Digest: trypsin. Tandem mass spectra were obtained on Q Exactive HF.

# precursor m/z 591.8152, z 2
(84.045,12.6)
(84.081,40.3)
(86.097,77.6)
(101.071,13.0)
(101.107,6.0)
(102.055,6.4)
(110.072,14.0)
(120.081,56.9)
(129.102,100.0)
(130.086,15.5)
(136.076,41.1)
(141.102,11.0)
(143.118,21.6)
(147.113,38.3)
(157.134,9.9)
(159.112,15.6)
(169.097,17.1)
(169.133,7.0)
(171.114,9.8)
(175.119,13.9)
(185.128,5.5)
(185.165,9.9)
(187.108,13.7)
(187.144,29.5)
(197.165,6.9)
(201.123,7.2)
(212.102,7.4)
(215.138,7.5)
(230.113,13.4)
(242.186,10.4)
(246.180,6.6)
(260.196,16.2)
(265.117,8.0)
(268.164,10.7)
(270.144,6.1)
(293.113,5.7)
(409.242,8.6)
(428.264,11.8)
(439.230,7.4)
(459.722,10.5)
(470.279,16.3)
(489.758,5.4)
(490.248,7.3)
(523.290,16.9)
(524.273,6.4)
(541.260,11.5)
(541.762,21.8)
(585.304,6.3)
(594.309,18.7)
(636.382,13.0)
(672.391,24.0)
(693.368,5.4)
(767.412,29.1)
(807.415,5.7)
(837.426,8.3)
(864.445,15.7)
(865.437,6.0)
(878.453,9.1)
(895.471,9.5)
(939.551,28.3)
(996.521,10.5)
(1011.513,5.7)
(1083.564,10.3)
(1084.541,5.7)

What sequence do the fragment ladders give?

Since the precursor at m/z 591.8152 has charge 2+, its neutral mass is 1181.616 Da.

From a start of water plus a proton (19.018), the y ions read from the C-terminal end:
y1 147.113: +128.095 = K
y2 246.180: +99.067 = V
y3 409.242: +163.062 = Y
y4 523.290: +114.048 = N
y5 636.382: +113.092 = L/I
y6 767.412: +131.030 = M
y7 895.471: +128.059 = Q
y8 996.521: +101.050 = T
y9 1083.564: +87.043 = S
Taking the last y ion from MH+ leaves 99.06 = V

Sequence matched: VSTQMINYVK (theoretical mass 1181.611 Da). Caveat: nothing in these steps tells L from I.

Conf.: near certain, 99%
Ions assigned: Imm-Q-NH3 at 84.045 | Imm-K-NH3 at 84.081 | Imm-L/I at 86.097 | Imm-Q at 101.071 | Imm-K at 101.107 | y1-H2O at 129.102 | y1-NH3 at 130.086 | Imm-Y at 136.076 | y1 at 147.113 | a2 at 159.112 | b2-H2O at 169.097 | b2 at 187.108 | y2 at 246.180 | b3-H2O at 270.144 | y3 at 409.242 | y8-H2O++ at 489.758 | y8-NH3++ at 490.248 | y4 at 523.290 | y5 at 636.382 | y6 at 767.412 | y7-NH3 at 878.453 | y7 at 895.471 | y8 at 996.521 | y9 at 1083.564